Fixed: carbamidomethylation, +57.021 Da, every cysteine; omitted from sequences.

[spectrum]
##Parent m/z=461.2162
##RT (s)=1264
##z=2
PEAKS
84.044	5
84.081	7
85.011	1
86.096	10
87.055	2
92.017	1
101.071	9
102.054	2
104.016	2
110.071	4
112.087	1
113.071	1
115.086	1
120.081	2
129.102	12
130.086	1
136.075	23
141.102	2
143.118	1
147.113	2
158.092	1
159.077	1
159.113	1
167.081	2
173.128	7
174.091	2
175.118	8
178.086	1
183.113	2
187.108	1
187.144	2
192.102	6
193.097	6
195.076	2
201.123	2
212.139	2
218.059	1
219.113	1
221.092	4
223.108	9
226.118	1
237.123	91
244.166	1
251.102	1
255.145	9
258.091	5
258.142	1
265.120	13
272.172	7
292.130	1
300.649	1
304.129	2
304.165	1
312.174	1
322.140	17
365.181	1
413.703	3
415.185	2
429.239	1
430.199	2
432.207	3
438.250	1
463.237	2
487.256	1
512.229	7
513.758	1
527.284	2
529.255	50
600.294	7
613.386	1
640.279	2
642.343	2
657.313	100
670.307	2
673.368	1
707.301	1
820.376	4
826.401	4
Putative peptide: TYGAPCPR - 0.99
Molecular formula: C39H60N12O12S
Calculated mass: 920.4174 Da
Precursor error: +0.4 ppm
Explained intensity: 72%
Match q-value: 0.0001
Protein: 182 kDa tankyrase-1-binding protein (Tnks1bp1, P58871)
Residues: 201-208
Organism: Mus musculus
Fragment ions: {"112.087": "imm(R-NH3)", "136.075": "imm(Y)", "158.092": "y1-NH3", "175.118": "y1", "193.097": "internal-YG-CO", "221.092": "internal-YG", "226.118": "internal-GAP", "237.123": "a2", "255.145": "y2-NH3", "258.091": "internal-PC", "265.120": "b2", "272.172": "y2", "292.130": "internal-YGA", "300.649": "y5²⁺", "304.129": "b3-H2O", "322.140": "b3", "432.207": "y3", "512.229": "y4-NH3", "529.255": "y4", "600.294": "y5", "657.313": "y6", "820.376": "y7"}

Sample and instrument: The sample is from Mus musculus. Sample conditions: material: keratinocytes; genotype: Cre-inducible TurboID-MAP3K1 transgenic. Enzyme: trypsin. MS instrument: Orbitrap Eclipse | fragmentation: HCD.